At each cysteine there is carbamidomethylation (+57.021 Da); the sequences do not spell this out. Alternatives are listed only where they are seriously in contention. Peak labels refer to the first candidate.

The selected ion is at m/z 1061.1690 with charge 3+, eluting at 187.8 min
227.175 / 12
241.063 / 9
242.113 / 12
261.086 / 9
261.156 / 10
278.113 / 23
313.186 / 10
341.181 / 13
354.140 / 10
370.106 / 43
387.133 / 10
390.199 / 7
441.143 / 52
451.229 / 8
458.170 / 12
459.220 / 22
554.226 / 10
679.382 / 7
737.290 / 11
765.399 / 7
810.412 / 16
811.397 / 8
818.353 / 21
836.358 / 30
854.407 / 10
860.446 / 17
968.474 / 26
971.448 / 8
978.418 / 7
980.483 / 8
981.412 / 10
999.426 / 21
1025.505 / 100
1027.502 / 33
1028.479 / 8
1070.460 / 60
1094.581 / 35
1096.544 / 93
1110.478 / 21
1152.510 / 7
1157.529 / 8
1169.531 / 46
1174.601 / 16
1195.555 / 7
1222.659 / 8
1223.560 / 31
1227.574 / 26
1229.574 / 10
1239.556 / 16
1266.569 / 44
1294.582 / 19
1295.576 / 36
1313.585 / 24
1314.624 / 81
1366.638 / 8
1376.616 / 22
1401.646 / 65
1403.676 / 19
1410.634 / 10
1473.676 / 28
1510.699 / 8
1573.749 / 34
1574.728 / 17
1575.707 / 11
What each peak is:
y5 679.382
y6 810.412
y8 968.474
y9 1025.505
y10 1096.544
y11 1227.574
y12 1314.624
y13 1401.646
y15 1573.749
b3 354.140
b6 737.290
b7 836.358
b8 999.426
b9 1070.460
b10 1169.531
b12 1313.585
b13 1410.634
b7-H2O 818.353
b8-H2O 981.412
b12-H2O 1295.576
int. SGP 242.113
int. VSGP 341.181
Putative IDs: {"ESHYGYVYAVSGPVVTASSMAGSAMYELVR": "very high"}
Molecular formula: C141H213N35O45S2; Calculated monoisotopic mass: 3180.4896 Da; Source protein: H(+)-transporting two-sector ATPase (A0A3Q0KP48); Protein positions: 16-45; Taxon: Schistosoma mansoni; Precursor neutral mass: 3180.485 Da; Residues the ladder does not order: E1-H3, Y4-Y6, S11-G12, T16-A17, S23-A24, Y26-R30

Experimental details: Species sampled: Schistosoma mansoni. Recorded for this sample: material: male head; time: adult, 45 days after mouse infection; sex: male. The protease here was trypsin.